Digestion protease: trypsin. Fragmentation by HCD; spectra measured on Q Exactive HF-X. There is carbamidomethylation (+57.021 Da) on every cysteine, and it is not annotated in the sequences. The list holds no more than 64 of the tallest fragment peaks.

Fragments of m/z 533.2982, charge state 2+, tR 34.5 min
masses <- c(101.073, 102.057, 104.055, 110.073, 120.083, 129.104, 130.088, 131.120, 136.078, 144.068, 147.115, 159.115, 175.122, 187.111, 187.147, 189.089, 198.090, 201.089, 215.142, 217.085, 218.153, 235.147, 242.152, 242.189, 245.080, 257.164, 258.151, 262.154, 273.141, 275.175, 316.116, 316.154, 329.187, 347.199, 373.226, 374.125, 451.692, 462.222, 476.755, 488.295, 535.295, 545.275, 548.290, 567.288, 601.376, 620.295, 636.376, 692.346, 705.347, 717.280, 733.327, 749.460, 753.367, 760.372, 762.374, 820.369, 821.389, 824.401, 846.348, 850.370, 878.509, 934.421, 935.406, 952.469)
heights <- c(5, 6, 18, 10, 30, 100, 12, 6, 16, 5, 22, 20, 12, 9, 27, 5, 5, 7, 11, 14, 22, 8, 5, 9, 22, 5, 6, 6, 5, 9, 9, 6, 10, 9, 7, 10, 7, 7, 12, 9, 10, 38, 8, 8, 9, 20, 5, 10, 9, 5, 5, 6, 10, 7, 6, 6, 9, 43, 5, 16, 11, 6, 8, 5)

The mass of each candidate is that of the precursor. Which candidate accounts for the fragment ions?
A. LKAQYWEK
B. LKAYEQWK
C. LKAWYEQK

C fits best. Matched fragment ions of the b and y series: 5 for A, 5 for B and 7 for C.

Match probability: 99%
Annotated peaks: y(1) (147.115) | y(2) (275.175) | y(4) (567.288) | y(5) (753.367) | y(6) (824.401) | y(7)^2 (476.755) | b(2) (242.189) | y(1)-H2O (129.104) | y(1)-NH3 (130.088) | y(2)-H2O (257.164) | y(2)-NH3 (258.151) | Imm-Q (101.073) | Imm-E (102.057) | Imm-Y (136.078)